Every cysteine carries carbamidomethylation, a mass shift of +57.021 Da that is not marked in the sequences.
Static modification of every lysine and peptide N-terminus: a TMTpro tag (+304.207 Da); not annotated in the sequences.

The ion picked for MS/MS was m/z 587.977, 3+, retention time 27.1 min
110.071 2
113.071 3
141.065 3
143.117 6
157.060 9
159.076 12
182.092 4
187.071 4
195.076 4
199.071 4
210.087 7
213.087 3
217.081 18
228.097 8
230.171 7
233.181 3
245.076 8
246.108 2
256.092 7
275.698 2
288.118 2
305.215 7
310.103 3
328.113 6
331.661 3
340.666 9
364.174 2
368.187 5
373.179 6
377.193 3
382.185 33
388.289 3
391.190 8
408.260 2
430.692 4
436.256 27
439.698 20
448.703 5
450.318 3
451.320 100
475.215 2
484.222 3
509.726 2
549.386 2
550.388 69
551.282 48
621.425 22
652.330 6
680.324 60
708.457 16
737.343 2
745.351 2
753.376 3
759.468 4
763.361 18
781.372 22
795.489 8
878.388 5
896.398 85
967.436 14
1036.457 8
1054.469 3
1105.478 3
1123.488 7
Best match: MDETDASSAVK (very strong)
Modified residues: only the fixed ones
Monoisotopic mass: 1760.9112 Da
Backbone bonds with an ion: 10 of 10
Source protein: TAR DNA-binding protein 43 (TARDBP, Q13148)
Position in protein: 85-95
Species: Homo sapiens
Precursor neutral mass: 1760.909 Da
Stretches of unproven order: none
Peak assignments: 141.065: int. AS-H2O, 159.076: int. AS, 187.071: int. DA, 199.071: int. TD-H2O, 217.081: int. TD, 228.097: int. ASS-H2O, 245.076: int. DE, 246.108: int. ASS, 275.698: y2²⁺, 288.118: int. TDA, 305.215: cleaved tag, 408.260: a1, 436.256: b1, 451.320: y1, 550.388: y2, 551.282: b2, 621.425: y3, 652.330: a3, 680.324: b3, 708.457: y4, 753.376: a4, 763.361: b4-H2O, 781.372: b4, 795.489: y5, 878.388: b5-H2O, 896.398: b5, 967.436: b6, 1036.457: b7-H2O, 1054.469: b7, 1123.488: b8-H2O

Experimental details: This sample is of Homo sapiens origin. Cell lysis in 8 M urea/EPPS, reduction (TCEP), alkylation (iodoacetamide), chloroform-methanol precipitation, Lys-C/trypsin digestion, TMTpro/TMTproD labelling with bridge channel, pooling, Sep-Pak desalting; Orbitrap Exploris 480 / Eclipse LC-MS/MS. Recorded for this sample: material: cells. Protein cleavage by trypsin. The spectra were recorded with HCD fragmentation.